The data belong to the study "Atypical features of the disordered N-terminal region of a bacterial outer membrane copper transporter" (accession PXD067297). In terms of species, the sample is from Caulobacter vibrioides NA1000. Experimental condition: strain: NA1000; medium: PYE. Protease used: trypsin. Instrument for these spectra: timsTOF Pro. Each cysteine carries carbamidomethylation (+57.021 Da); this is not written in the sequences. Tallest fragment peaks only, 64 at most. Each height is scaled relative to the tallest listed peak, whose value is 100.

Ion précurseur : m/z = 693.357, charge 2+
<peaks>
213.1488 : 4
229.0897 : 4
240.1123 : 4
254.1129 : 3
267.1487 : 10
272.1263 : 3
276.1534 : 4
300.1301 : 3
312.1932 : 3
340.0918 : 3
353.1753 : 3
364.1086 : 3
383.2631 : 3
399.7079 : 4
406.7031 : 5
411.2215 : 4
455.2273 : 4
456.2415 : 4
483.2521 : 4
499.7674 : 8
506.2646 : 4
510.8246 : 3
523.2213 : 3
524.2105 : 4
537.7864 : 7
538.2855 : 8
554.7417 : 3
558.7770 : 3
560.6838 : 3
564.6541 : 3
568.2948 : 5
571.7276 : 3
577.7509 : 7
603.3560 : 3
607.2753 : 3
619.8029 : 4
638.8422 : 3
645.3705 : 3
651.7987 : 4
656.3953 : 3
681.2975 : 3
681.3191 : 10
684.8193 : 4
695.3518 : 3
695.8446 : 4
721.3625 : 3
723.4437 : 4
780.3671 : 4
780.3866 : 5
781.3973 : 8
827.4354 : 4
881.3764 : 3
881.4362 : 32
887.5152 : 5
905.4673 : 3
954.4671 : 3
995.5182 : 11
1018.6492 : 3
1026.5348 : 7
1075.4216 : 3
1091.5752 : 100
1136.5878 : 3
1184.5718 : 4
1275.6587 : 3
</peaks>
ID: FFPLTVNYQEK, probability 99%
Formula: C67H96N14O18
Monoisotopic mass: 1384.7027 Da
Cleavages seen: 5 of 10
Measured neutral mass: 1384.699 Da
Termini: one end was not made by the enzyme
Order taken from the database: P3-L4, N7-Q9, E10-K11
Marked peaks:
267.1487	a2
276.1534	y2
312.1932	int(PLT)
681.3191	y5
780.3866	y6
881.4362	y7
1091.5752	y9